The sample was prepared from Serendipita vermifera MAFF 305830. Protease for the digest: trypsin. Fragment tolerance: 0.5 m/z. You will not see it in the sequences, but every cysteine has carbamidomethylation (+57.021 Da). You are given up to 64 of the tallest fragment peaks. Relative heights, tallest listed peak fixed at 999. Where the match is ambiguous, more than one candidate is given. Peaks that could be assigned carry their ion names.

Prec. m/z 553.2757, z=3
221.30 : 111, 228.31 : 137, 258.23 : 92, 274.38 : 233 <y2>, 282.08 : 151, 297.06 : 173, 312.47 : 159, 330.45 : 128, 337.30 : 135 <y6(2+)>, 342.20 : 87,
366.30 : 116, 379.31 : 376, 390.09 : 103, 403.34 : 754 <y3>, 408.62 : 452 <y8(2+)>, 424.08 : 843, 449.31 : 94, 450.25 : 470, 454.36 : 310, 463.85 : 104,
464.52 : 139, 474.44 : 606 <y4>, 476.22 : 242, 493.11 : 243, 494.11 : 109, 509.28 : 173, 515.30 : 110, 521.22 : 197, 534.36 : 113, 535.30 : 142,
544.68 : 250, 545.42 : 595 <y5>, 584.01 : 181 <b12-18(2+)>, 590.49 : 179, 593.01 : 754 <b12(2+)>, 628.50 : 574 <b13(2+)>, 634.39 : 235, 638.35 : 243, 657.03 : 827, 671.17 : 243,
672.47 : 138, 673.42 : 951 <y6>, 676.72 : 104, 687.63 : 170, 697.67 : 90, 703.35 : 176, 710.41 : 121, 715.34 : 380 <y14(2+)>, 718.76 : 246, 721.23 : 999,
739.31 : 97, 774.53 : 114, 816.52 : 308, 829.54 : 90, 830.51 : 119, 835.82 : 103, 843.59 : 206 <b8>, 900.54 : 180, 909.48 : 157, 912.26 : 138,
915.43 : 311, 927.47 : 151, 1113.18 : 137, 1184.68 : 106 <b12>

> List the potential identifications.
LDVDDVGEAAQAAEVR 99%

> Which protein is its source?
Thioredoxin domain-containing protein (M408DRAFT_327158, A0A0C3BJQ6), residues 13 to 28.